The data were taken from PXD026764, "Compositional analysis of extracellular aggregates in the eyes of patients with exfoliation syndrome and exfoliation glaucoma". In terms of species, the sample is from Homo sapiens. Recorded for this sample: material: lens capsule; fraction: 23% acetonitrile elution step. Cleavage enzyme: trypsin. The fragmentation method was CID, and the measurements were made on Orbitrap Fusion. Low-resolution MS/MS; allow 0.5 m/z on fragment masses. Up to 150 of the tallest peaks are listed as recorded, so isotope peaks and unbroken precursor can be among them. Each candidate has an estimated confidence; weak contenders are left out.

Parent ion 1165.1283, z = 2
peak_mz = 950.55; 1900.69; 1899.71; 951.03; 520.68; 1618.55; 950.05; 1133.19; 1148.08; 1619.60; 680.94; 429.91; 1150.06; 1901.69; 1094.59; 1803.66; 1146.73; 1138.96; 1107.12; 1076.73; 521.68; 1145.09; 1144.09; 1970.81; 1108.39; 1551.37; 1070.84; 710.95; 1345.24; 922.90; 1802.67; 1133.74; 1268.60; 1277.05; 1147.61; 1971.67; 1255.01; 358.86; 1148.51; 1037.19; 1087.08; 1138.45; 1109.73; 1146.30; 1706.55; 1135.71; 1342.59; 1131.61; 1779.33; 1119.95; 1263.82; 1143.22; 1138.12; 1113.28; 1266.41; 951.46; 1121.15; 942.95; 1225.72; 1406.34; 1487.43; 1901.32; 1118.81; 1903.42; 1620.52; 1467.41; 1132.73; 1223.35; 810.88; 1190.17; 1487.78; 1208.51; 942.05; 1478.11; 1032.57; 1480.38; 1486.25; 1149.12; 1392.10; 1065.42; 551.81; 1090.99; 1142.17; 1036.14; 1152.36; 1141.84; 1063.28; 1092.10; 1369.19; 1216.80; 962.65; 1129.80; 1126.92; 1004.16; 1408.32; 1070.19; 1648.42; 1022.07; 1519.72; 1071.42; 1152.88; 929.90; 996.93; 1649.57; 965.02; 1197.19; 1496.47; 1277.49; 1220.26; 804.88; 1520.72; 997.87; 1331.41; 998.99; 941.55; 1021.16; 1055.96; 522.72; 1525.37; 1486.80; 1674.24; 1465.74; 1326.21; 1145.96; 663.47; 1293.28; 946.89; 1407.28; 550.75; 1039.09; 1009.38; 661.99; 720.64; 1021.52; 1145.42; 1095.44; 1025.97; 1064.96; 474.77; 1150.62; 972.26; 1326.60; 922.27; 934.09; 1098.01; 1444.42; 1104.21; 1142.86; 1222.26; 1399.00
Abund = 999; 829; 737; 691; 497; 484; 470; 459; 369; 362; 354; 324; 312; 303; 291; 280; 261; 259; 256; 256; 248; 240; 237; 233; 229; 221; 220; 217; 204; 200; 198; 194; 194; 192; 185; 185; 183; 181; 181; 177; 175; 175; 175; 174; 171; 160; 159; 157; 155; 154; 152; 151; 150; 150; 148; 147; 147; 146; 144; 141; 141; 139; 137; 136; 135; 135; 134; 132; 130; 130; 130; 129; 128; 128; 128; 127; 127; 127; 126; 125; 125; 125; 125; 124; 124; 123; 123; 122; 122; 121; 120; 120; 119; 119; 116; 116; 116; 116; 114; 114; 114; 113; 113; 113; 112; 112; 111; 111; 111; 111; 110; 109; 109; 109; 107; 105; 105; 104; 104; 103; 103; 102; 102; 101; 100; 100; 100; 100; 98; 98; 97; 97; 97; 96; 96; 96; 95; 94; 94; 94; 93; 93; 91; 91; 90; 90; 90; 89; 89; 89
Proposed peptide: (tmt)-EAPPSPLTSLALLEEYVDR
Assignment confidence: 98%
Formula: C102[13C]4H170N23[15N]O34; Monoisotopic mass: 2328.2416 Da; Precursor mass error: +0.2 ppm; Share of listed intensity explained: 24%; Protein match: EMILIN-3 (EMILIN3, Q9NT22); Residues: 288-306
Peak identities: 358.86 b1 | 429.91 b2 | 551.81 y4 | 680.94 y5 | 710.95 b5 | 950.55 y17 2+ | 1004.16 b8-H2O | 1036.14 y8 | 1107.12 y9 | 1220.26 y10 | 1222.26 b10 | 1408.32 y12 | 1519.72 b13 | 1520.72 b13 isotope | 1618.55 y14 | 1619.60 y14 isotope | 1802.67 y16 | 1899.71 y17 | 1900.69 y17 isotope | 1970.81 y18 | 1971.67 y18 isotope